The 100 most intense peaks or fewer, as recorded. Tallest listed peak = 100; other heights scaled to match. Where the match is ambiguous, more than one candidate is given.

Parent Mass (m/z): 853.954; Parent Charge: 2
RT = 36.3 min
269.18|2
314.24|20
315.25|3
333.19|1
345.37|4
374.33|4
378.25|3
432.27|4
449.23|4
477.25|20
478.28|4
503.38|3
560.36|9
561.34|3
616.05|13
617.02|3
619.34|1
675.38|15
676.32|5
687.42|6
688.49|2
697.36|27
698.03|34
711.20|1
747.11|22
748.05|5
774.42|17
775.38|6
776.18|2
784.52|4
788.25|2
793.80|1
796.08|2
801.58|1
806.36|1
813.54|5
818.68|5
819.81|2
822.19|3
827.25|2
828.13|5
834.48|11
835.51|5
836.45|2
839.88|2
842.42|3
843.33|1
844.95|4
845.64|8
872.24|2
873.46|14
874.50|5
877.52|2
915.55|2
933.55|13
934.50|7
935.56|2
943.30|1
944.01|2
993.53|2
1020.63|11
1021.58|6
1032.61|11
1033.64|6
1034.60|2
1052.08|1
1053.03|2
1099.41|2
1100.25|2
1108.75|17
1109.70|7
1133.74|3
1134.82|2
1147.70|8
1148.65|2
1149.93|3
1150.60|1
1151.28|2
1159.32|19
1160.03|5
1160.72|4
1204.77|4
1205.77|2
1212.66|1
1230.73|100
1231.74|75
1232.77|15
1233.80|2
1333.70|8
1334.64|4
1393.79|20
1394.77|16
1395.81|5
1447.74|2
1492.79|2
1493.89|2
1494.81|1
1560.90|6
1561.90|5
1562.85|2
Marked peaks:
1230.73	y11
1231.74	y11 isotope
697.36	y12++
747.11	y13++
1393.79	y12
477.25	b4
314.24	b3
774.42	y7
1394.77	y12 isotope
675.38	y6
873.46	y8
616.05	y11++
933.55	b8
1032.61	b9
834.48	b7
1020.63	y9
560.36	y5
1333.70	b12
1147.70	b10
934.50	b8 isotope
1033.64	b9 isotope
775.38	y7 isotope
1021.58	y9 isotope
687.42	b6
1560.90	b14
676.32	y6 isotope
835.51	b7 isotope
1561.90	b14 isotope
874.50	y8 isotope
1334.64	b12 isotope
478.28	b4 isotope
374.33	y3
844.95	parent-H2O++
1204.77	b11
449.23	a4
503.38	y4
561.34	y5 isotope
1133.74	y10
1205.77	b11 isotope
1148.65	b10 isotope
1492.79	y13
1447.74	b13
688.49	b6 isotope
1134.82	y10 isotope
915.55	b8-H2O
1493.89	y13 isotope
Match: DVVYPLFVVDGENIK
Confidence: 0.99
PTMs: none
Calculated mass: 1705.8927 Da
Explained intensity: 71%
Backbone bonds with an ion: 13 of 14
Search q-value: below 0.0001

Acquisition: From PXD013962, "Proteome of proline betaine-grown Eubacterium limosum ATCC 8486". The origin of the sample is Eubacterium limosum. Anaerobic cultures harvested at OD600 0.45; cryogrinding, RIPA and urea/thiourea lysis, TCA precipitation, trypsin digestion; 2D LC (high-pH C18, 8 fractions, then low-pH C18) on Orbitrap Fusion with CID/ETD ion-trap MS2. Sample details: strain: ATCC 8486; material: cells; medium: defined medium with 50 mM proline betaine; treatment: growth substrate proline betaine. Proteolytic enzyme: trypsin. Note that the instrument was Orbitrap Fusion. Fragment m/z values are accurate only to about 0.5.